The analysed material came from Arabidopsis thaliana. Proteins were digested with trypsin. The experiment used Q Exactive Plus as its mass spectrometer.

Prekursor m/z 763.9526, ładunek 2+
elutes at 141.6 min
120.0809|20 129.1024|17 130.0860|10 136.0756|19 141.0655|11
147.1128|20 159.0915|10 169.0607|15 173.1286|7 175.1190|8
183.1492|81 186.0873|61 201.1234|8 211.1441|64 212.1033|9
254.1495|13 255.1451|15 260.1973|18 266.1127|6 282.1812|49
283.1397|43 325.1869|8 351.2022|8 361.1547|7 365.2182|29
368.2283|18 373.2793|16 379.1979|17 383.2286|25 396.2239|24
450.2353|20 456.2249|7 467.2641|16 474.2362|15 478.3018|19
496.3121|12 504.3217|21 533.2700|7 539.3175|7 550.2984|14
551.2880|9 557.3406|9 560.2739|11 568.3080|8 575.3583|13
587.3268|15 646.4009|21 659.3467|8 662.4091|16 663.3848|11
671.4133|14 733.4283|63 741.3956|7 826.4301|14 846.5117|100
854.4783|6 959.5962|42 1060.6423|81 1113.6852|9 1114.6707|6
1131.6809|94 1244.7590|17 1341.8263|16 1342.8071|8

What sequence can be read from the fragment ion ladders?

For the precursor at m/z 763.9526 in charge state 2+, the neutral mass is 1525.891 Da.

y series, reading in from the C-terminus, initial value water plus a proton (19.018):
y1 147.1128: +128.0950 = K
y2 260.1973: +113.0845 = L/I
y3 373.2793: +113.0820 = L/I
y4 504.3217: +131.0424 = M
y5 575.3583: +71.0366 = A
y6 646.4009: +71.0426 = A
y7 733.4283: +87.0274 = S
y8 846.5117: +113.0834 = L/I
y9 959.5962: +113.0845 = L/I
y10 1060.6423: +101.0461 = T
y11 1131.6809: +71.0386 = A
y12 1244.7590: +113.0781 = L/I
y13 1341.8263: +97.0673 = P
The whole peptide (MH+) lies 185.07 above the last y ion, matching possibly A + N, or G + Q

Beginning at a proton (1.007), read the b ions from the N-terminus:
b2 186.0873: +185.0800 = possibly A + N, or G + Q
b3 283.1397: +97.0524 = P
b4 396.2239: +113.0842 = L/I
b5 467.2641: +71.0402 = A
b6 568.3080: +101.0439 = T

Putting the steps together: <185.0800>PLATLLSAAMLLK. This is not a full sequence. L is written for L/I.

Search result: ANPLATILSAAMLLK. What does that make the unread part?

The gap of 185.0800 is AN, calculated 185.080.
The peptide's calculated mass is 1525.890 Da.

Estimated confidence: 0.99
Ion assignments: y(8) at 846.5117, y(11) at 1131.6809, y(10) at 1060.6423, PL-CO internal at 183.1492, PL internal at 211.1441, y(7) at 733.4283, b(2) at 186.0873, PLA internal at 282.1812, b(3) at 283.1397, y(9) at 959.5962, PLAT internal at 383.2286, b(4) at 396.2239, y(6) at 646.4009, y(4) at 504.3217, b(5)-NH3 at 450.2353, y(1) at 147.1128, a(4) at 368.2283, y(2) at 260.1973, y(1)-H2O at 129.1024, b(4)-NH3 at 379.1979, y(12) at 1244.7590, y(13)-H2O^2 at 662.4091, y(3) at 373.2793, b(5) at 467.2641, y(13) at 1341.8263, b(2)-NH3 at 169.0607, a(3) at 255.1451, b(6)-H2O at 550.2984, y(13)^2 at 671.4133, y(5) at 575.3583, PLATI internal at 496.3121, b(7)-H2O at 663.3848, y(1)-NH3 at 130.0860, b(6)-NH3 at 551.2880, y(11)-H2O^2 at 557.3406, NP internal at 212.1033, NPL internal at 325.1869, b(6) at 568.3080, LS internal at 201.1234, SAAM internal at 361.1547, LS-CO internal at 173.1286, b(3)-NH3 at 266.1127